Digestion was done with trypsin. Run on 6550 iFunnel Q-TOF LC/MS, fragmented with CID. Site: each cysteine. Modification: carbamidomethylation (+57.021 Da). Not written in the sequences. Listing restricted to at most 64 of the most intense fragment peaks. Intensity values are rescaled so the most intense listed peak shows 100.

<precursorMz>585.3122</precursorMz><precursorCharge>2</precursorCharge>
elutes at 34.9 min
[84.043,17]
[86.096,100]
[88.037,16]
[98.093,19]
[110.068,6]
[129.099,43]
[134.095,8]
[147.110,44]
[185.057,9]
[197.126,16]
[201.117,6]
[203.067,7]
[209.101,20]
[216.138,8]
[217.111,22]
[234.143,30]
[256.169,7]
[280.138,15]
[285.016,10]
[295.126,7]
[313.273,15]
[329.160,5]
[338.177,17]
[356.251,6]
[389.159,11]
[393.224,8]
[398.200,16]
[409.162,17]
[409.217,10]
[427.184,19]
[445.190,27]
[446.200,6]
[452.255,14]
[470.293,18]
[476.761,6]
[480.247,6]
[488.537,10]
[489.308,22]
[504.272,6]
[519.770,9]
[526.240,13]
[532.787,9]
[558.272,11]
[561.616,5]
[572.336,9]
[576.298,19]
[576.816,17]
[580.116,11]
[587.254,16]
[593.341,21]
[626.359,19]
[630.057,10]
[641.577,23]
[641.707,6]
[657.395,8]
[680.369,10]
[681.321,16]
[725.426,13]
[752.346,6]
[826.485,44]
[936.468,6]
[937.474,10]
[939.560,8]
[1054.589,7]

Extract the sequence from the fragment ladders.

Charge 2+ and m/z 585.3122 put the neutral mass of the precursor at 1168.610 Da.

Reading the y ions from the C-terminus, with water plus a proton (19.018) as the start:
y1 147.110: +128.092 = K
y2 234.143: +87.033 = S
y ion 489.308: +255.165 = possibly R + V (order not shown)
y ion 626.359: +137.051 = H
y ion 725.426: +99.067 = V
y ion 826.485: +101.059 = T
y ion 939.560: +113.075 = L/I
y ion 1054.589: +115.029 = D
Last y ion to whole peptide (MH+): 115.03 = D

The b ladder begins at 1.007 (a proton) and is read from the N-terminus:
b ion 445.190: +444.183 = a gap, not read here
b ion 681.321: +236.131 = possibly H + V (order not shown)
b ion 752.346: +71.025 = A
b ion 936.468: +184.122 = possibly A + L/I (order not shown)
Gap between the last b ion and the whole peptide (MH+, less water): 215.14 = possibly K + S (order not shown)

Combined: DDLTVHA[184.122]SK. These steps give only the mass of each gap. Each L may be isoleucine.

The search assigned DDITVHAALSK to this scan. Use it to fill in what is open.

184.122: AL, 184.121 by calculation
Whole peptide: calculated 1168.609 Da, measured 1168.610.

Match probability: 0.99
Peak identities: Imm-L/I (86.096); Imm-D (88.037); y1 (147.110); a2 (203.067); int HA (209.101); y2-H2O (216.138); y2 (234.143); int HAA (280.138); int HAAL (393.224); int TVHA (409.217); b4-H2O (427.184); b4 (445.190); y9++ (470.293); y5 (489.308); precursor-H2O++ (576.298); y6 (626.359); b6 (681.321); y7 (725.426); b7 (752.346); y8 (826.485); b9 (936.468); y9 (939.560); y10 (1054.589)